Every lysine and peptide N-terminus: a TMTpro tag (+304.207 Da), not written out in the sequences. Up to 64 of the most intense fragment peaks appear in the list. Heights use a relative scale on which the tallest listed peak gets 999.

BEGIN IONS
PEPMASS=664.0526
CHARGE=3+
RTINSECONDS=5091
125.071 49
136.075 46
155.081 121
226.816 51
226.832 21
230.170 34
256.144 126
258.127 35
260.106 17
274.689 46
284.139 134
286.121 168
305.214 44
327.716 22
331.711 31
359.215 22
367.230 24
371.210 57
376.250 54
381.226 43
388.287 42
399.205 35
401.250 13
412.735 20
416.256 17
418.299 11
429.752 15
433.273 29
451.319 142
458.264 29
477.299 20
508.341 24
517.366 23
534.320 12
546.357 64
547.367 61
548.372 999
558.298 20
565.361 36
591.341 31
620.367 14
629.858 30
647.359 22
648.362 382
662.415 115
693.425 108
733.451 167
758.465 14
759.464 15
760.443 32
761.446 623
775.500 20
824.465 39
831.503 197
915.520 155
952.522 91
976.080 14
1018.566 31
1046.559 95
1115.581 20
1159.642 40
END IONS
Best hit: ATGGGIPGMLPWPK
Match confidence: 99%
Other contenders: nothing close
PTMs: only the fixed ones
Molecular formula: C80[13C]14H150N18[15N]4O22S
Monoisotopic mass: 1989.1367 Da
Backbone bonds with an ion: 11 of 13
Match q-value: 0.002
Cleavage: one end was not made by the enzyme
Order taken from the database: P7-G8, P11-W12
Peak identities: {"internal PG": 155.08, "internal PW-CO": 256.14, "y2 2+": 274.69, "internal PW": 284.14, "internal PGM": 286.12, "intact tag": 305.21, "y3-NH3 2+": 359.22, "b1": 376.25, "internal IPGM": 399.21, "y4 2+": 416.26, "y1": 451.32, "b2": 477.30, "b3": 534.32, "y2": 548.37, "b4": 591.34, "a5": 620.37, "b5": 648.36, "a6": 733.45, "b6": 761.45, "y4": 831.50, "b8": 915.52, "a9": 1018.57, "b9": 1046.56, "b10": 1159.64}

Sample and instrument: The digesting enzyme was trypsin. Instrument for these spectra: Orbitrap Fusion Lumos.